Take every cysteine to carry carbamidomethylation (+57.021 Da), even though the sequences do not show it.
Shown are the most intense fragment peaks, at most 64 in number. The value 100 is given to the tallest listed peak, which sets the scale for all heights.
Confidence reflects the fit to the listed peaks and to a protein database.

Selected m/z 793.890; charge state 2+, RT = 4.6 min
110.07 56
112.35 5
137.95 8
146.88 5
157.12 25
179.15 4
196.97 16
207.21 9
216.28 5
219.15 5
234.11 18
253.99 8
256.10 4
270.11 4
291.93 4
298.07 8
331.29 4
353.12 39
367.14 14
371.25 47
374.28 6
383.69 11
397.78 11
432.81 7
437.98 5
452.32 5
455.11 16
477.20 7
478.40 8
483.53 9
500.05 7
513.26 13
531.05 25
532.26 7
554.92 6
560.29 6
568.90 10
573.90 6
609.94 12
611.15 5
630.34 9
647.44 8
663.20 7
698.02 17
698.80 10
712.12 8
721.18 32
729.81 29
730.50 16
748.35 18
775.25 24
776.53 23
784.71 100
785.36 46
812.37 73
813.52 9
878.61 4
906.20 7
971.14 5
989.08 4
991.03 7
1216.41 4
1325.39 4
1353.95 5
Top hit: RPVVGSSEPFCHSK - 99%
Molecular formula: C68H107N21O21S | Theoretical neutral mass: 1585.7671 Da | Explained intensity: 49% | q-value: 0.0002 | Measured neutral mass: 1585.765 Da
What each peak is:
110.07 56 H immonium
112.35 5 n/a
137.95 8 n/a
146.88 5 n/a
157.12 25 n/a
179.15 4 n/a
196.97 16 n/a
207.21 9 n/a
216.28 5 n/a
219.15 5 n/a
234.11 18 y2
253.99 8 b2
256.10 4 n/a
270.11 4 n/a
291.93 4 n/a
298.07 8 n/a
331.29 4 n/a
353.12 39 b3
367.14 14 n/a
371.25 47 y3
374.28 6 n/a
383.69 11 n/a
397.78 11 b8-H2O²⁺
432.81 7 n/a
437.98 5 n/a
452.32 5 b4
455.11 16 b9²⁺
477.20 7 n/a
478.40 8 n/a
483.53 9 n/a
500.05 7 n/a
513.26 13 n/a
531.05 25 y4
532.26 7 n/a
554.92 6 n/a
560.29 6 n/a
568.90 10 n/a
573.90 6 n/a
609.94 12 n/a
611.15 5 n/a
630.34 9 n/a
647.44 8 n/a
663.20 7 n/a
698.02 17 n/a
698.80 10 n/a
712.12 8 n/a
721.18 32 b13²⁺
729.81 29 n/a
730.50 16 n/a
748.35 18 n/a
775.25 24 y6
776.53 23 n/a
784.71 100 precursor-H2O²⁺
785.36 46 n/a
812.37 73 b8
813.52 9 b8 iso1
878.61 4 n/a
906.20 7 n/a
971.14 5 n/a
989.08 4 n/a
991.03 7 n/a
1216.41 4 n/a
1325.39 4 n/a
1353.95 5 n/a

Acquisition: Protease used: trypsin. Run on Orbitrap Fusion Lumos. MS2 resolution: low (0.5 m/z tolerance).